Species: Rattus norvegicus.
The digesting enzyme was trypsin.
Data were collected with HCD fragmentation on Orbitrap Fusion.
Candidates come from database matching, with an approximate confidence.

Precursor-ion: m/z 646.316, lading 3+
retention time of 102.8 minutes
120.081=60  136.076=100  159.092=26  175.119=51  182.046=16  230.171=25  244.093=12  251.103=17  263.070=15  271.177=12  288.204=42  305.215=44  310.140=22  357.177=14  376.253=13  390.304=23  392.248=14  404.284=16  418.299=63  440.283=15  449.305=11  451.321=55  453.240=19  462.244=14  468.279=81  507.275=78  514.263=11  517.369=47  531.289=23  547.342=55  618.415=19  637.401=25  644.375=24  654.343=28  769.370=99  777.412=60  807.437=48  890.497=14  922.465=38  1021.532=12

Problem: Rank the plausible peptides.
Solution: [TMTpro]-SDFDM[Oxidation]VDYLNELR (0.99)

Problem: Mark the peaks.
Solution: y1 = 175.119 | y2 = 288.204 | y4 = 531.289 | y5 = 644.375 | y6 = 807.437 | y7 = 922.465 | y8 = 1021.532 | b1 = 392.248 | b2 = 507.275 | b3 = 654.343 | b4 = 769.370 | y2-NH3 = 271.177 | y4-NH3 = 514.263 | internal-NE = 244.093 | internal-DM[Oxidation] = 263.070 | internal-LNE = 357.177 | immonium F = 120.081 | immonium Y = 136.076 | intact tag = 305.215

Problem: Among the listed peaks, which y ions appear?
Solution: y1, y2, y4, y5, y6, y7 and y8.

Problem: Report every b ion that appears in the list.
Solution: b1, b2, b3 and b4.

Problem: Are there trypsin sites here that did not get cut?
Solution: No, none.

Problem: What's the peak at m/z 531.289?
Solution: The ion at m/z 531.289 is y4, corresponding to the last 4 residues (NELR), charge 1+.